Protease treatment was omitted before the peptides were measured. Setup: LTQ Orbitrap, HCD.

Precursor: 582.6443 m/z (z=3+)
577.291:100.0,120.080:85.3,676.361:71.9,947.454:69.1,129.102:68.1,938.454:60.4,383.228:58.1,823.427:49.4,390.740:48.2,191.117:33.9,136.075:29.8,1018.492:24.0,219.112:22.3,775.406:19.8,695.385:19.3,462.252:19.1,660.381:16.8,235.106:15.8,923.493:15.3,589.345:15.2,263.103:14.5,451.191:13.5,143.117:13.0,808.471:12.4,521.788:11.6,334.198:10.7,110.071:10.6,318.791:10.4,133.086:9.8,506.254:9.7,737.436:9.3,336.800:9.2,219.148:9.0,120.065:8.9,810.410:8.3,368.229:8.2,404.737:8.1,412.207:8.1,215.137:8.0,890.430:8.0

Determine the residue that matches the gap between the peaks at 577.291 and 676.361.
The peaks are 99.070 apart, matching valine (V) with residue mass 99.068.

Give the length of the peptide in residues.
The peptide has 15 residues.

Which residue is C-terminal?
T, threonine.

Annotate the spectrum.
120.07 y1 +T, 506.25 y4 +RET, 577.29 y5 +A, 676.36 y6 +V, 823.43 y7 +F, 938.45 y8 +D, 695.39 b6, 808.47 b7 +I, 404.74 b7++, 923.49 b8 +D, 462.25 b8++, 120.08 b3-H2O++, 368.23 b4-NH3, 235.11 int. DF-CO, 263.10 int. DF, 136.08 Imm-Y

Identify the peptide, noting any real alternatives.
1. AGKKYFIDFVARETT (confidence 99%)

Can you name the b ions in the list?
b6, b7 and b8.

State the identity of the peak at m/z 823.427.
The peak at m/z 823.427 is the ion y7, which here means the last 7 residues (FVARETT), charge 1+.